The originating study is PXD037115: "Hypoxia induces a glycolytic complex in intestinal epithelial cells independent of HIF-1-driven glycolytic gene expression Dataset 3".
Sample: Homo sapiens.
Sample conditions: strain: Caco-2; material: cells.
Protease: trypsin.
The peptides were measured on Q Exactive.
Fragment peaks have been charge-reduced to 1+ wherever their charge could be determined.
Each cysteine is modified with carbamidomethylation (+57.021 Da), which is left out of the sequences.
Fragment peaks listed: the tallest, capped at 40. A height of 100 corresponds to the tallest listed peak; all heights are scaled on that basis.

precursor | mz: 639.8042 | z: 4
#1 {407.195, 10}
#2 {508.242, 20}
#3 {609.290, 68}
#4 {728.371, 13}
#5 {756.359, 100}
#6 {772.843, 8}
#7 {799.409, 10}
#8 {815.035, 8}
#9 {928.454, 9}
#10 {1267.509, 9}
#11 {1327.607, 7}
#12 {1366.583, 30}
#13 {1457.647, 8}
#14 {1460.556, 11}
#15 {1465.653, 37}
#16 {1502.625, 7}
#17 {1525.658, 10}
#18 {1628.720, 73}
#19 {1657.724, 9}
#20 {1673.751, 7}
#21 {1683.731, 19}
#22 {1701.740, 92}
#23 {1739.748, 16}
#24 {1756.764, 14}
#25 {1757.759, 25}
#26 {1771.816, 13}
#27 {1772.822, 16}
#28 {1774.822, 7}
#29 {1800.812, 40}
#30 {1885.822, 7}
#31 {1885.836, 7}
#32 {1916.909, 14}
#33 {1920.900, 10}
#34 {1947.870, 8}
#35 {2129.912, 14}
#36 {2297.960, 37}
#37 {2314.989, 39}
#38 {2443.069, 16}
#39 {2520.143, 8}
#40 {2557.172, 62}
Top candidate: IKWGDAGAEYVVESTGVFTTMEK, carrying a potassium ion in place of a proton (+37.956 Da) at an undetermined site (fairly high, 90%)
Protein match: Glyceraldehyde-3-phosphate dehydrogenase (GAPDH, P04406) | Position in protein: 85-107
Assigned peaks:
#1 {407.195, 10} y3
#2 {508.242, 20} y4
#3 {609.290, 68} y5
#4 {728.371, 13} b7
#5 {756.359, 100} y6
#6 {772.843, 8} unassigned
#7 {799.409, 10} b8
#8 {815.035, 8} y22^3
#9 {928.454, 9} b9
#10 {1267.509, 9} y11
#11 {1327.607, 7} unassigned
#12 {1366.583, 30} y12
#13 {1457.647, 8} unassigned
#14 {1460.556, 11} unassigned
#15 {1465.653, 37} y13
#16 {1502.625, 7} unassigned
#17 {1525.658, 10} b14-18
#18 {1628.720, 73} y14
#19 {1657.724, 9} unassigned
#20 {1673.751, 7} a16
#21 {1683.731, 19} b16-18
#22 {1701.740, 92} b16
#23 {1739.748, 16} y15-18
#24 {1756.764, 14} unassigned
#25 {1757.759, 25} y15
#26 {1771.816, 13} unassigned
#27 {1772.822, 16} a17
#28 {1774.822, 7} unassigned
#29 {1800.812, 40} b17
#30 {1885.822, 7} unassigned
#31 {1885.836, 7} y17
#32 {1916.909, 14} unassigned
#33 {1920.900, 10} unassigned
#34 {1947.870, 8} b18
#35 {2129.912, 14} unassigned
#36 {2297.960, 37} y21-17
#37 {2314.989, 39} y21
#38 {2443.069, 16} y22
#39 {2520.143, 8} unassigned
#40 {2557.172, 62} unassigned